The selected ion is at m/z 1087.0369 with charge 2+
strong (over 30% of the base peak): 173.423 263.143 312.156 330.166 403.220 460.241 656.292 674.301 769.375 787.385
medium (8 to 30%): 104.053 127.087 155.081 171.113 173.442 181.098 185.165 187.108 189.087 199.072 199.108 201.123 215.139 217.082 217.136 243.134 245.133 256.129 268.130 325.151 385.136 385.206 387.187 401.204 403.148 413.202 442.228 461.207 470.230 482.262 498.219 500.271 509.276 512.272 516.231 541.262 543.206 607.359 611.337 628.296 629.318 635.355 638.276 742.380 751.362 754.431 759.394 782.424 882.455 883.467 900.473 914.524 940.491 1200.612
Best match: IVGVEHFTGPYVNDGQGPTSV, probability 90%
PTMs: none
Chemical formula: C97H145N25O32
Calculated monoisotopic mass: 2172.0487 Da
Explained intensity: 19%
Cleavages seen: 7 of 20
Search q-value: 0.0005
Observed mass: 2172.059 Da
Residues the ladder does not order: I1-H6, P10-Y11, V12-Q16, P18-V21
Explained peaks:
mz,ion
185.165,a2
187.108,y2-H2O
385.206,y4-H2O
403.220,y4
442.228,y5-H2O
460.241,y5
607.359,a6
628.296,y7-NH3
635.355,b6
754.431,a7
782.424,b7
883.467,b8
940.491,b9
1200.612,b11

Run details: Material from Arabidopsis thaliana was analysed. Recorded for this sample: strain: T87 cell line; material: cultured cells; genotype: stably expressing 3xFLAG-10xHis-NRPE1 and GFP; extract: anti-FLAG affinity purified Pol V complex; medium: JPL3 medium. Digestion: trypsin. Fragmentation: HCD; instrument: Q Exactive.